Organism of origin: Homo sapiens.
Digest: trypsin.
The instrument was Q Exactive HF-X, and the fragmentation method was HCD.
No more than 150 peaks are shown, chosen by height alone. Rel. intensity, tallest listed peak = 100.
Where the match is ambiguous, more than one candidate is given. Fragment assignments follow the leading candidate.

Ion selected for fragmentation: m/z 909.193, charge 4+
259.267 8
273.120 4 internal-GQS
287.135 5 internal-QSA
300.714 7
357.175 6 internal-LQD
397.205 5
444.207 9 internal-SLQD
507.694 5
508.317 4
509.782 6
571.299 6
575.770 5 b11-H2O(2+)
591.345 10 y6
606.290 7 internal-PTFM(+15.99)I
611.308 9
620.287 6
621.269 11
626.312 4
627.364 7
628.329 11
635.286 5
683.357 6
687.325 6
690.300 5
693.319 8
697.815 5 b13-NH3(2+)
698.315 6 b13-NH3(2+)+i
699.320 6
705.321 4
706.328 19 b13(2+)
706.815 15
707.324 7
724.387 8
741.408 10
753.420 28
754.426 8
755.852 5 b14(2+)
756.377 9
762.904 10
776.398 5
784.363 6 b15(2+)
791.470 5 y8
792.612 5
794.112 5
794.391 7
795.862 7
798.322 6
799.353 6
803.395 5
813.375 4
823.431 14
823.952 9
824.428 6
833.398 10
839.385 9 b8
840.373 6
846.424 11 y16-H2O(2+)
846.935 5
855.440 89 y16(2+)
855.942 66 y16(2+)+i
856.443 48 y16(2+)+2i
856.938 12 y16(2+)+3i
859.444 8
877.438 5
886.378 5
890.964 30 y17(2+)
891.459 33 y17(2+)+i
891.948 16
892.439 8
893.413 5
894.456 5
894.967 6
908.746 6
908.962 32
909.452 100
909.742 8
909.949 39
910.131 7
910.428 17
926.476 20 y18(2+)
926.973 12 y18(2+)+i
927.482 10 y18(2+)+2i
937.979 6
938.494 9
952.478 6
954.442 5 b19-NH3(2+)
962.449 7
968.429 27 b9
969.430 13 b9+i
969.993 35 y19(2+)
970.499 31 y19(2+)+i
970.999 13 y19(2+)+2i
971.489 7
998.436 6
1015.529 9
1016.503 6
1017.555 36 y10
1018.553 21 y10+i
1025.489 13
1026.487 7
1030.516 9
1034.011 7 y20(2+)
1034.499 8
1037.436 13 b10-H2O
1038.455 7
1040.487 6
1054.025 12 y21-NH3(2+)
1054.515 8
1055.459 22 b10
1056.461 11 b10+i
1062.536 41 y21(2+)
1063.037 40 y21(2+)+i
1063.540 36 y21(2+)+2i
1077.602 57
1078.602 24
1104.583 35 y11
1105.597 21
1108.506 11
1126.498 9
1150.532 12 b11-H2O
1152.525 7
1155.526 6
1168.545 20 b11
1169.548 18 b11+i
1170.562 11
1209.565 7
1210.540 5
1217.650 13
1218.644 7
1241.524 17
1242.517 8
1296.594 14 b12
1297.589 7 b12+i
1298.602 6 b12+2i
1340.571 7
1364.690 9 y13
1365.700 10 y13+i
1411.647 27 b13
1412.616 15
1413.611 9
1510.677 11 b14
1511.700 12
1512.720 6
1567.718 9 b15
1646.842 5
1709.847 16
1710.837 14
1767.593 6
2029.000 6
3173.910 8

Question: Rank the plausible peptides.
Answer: GISEDSHLESLQDVGQSAAPTFM(+15.99)ISPETVTGTGKK (0.99)

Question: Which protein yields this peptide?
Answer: Microtubule-associated protein 4 (MAP4, P27816), residues 600 to 634.